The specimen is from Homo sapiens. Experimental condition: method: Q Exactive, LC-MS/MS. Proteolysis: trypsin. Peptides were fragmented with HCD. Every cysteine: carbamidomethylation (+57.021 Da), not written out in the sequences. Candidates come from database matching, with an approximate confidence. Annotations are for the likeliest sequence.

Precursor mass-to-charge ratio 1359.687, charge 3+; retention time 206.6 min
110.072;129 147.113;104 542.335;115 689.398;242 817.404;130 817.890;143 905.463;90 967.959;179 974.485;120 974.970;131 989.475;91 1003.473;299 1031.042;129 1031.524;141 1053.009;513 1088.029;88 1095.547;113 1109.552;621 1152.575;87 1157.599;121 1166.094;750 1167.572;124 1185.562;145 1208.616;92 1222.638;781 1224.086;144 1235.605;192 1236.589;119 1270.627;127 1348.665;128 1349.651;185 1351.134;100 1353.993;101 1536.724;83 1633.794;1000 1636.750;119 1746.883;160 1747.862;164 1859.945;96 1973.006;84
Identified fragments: 110.07 is imm H | 147.11 is y1+ | 542.34 is y5+ | 689.40 is y6+ | 817.40 is y16++ | 905.46 is y8+ | 967.96 is b18++ | 1003.47 is b19++ | 1053.01 is b20++ | 1109.55 is b21++ | 1157.60 is b22-NH3++ | 1166.09 is b22++ | 1222.64 is b23++ | 1235.61 is y12+ | 1348.67 is y13+ | 1353.99 is p-NH3+++ | 1536.72 is y15+ | 1633.79 is y16+ | 1746.88 is y17+ | 1859.95 is y18+
Top hit: VAVN[Deamidated]GVQLHYQQTGEGDHAVLLLPGMLGSGETDFGPQLK
Conf.: moderate, 65%
Other possibilities: VAVNGVQ[Deamidated]LHYQQTGEGDHAVLLLPGMLGSGETDFGPQLK [very low, 10%]; VAVNGVQLHYQ[Deamidated]QTGEGDHAVLLLPGMLGSGETDFGPQLK [very low, 5%]; VAVNGVQLHYQQ[Deamidated]TGEGDHAVLLLPGMLGSGETDFGPQLK [very low, 5%]
Same sequence; the site is what is uncertain.
Protein: Serine hydrolase BPHL (BPHL, Q86WA6) | Protein positions: 44-82 | Species: Homo sapiens | Precursor neutral mass: 4076.039 Da